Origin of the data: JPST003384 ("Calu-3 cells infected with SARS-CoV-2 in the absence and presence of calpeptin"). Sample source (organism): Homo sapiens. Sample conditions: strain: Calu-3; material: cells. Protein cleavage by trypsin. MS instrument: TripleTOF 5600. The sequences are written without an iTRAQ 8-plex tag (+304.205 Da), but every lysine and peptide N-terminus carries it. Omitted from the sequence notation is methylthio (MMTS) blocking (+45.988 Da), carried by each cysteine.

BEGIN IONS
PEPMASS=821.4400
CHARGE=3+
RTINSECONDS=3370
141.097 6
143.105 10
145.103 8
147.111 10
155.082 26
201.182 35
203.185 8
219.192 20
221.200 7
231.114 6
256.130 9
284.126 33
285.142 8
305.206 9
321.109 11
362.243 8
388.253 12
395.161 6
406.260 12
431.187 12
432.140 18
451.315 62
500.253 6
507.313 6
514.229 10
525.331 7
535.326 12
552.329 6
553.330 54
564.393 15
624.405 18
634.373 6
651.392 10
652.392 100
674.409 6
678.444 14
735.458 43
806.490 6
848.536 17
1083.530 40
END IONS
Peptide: TFVPGCQPGEFTLGNIK
Chance of being right: 99%
Mods: only the fixed ones | Formula: C97[13C]14H176N26[15N]2O30S2 | Theoretical neutral mass: 2461.2959 Da | Error: +0.9 ppm | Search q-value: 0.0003 | From protein: Neutrophil gelatinase-associated lipocalin (LCN2, P80188) | Position in protein: 102-118 | Species: Homo sapiens | Measured neutral mass: 2461.298 Da | Order not fixed by the main ion series: P4-Q7, P8-T12
Fragment matches: 451.315: y1; 564.393: y2; 678.444: y3; 735.458: y4; 848.536: y5; 406.260: b1; 553.330: b2; 652.392: b3; 1083.530: b7; 535.326: b2-H2O; 634.373: b3-H2O; 525.331: a2; 624.405: a3; 155.082: int PG; 431.187: int PGEF